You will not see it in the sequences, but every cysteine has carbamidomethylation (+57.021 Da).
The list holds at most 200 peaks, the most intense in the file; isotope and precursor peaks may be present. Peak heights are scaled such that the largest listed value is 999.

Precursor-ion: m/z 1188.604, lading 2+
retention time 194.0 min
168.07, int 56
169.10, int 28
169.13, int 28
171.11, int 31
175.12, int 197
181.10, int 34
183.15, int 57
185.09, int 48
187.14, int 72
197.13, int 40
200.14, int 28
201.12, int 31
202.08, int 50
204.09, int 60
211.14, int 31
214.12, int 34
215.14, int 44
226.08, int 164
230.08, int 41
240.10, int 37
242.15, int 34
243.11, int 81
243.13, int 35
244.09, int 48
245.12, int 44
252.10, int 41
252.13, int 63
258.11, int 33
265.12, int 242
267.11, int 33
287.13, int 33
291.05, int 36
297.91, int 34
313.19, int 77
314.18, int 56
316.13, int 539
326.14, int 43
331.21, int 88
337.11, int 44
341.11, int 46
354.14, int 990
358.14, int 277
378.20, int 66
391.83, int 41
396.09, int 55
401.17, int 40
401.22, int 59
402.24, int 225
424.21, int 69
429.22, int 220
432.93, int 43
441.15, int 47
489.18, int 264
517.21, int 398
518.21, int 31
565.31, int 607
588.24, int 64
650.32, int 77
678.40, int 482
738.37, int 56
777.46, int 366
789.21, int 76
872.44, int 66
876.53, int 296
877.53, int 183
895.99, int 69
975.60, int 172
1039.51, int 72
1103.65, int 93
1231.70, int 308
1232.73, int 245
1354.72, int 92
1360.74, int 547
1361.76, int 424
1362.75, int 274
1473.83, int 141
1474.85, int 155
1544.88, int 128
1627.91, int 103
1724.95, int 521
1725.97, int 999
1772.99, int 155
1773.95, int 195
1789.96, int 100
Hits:
* (-17.03)-QNQYAPM(+15.99)AIEQQVVVIYAGVR: 99%
Modifications: cyclisation to pyroglutamate on the N-terminus and oxidation on M7; Monoisotopic mass: 2375.1944 Da; Explained intensity: 53%; Protein: ATP synthase subunit alpha (G4VLJ0); Location: 465-485; Taxon: Schistosoma mansoni; Residues whose order the peaks leave open: Q1-N2, P6-M7, G19-V20
Peak labels:
175.12,y_1 +R
331.21,y_3 +GV
402.24,y_4 +A
565.31,y_5 +Y
678.40,y_6 +I
777.46,y_7 +V
876.53,y_8 +V
975.60,y_9 +V
1103.65,y_10 +Q
1231.70,y_11 +Q
1360.74,y_12 +E
1473.83,y_13 +I
1544.88,y_14 +A
226.08,b_2 +(-17.03)-QN
354.14,b_3 +Q
517.21,b_4 +Y
588.24,b_5 +A
314.18,y_3-NH3
1627.91,y_15-CH4SO
337.11,b_3-NH3
326.14,a_3
169.10,internal AP
215.14,internal IE-CO
240.10,internal EQ-H2O
243.11,internal NQ
243.13,internal IE
258.11,internal EQ
316.13,internal APM(+15.99)
429.22,internal PM(+15.99)AI
518.21,b_4+i
877.53,y_8+i

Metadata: Sample source (organism): Schistosoma mansoni. Sample details: material: male head; time: adult, 45 days after mouse infection; sex: male. Enzyme: trypsin.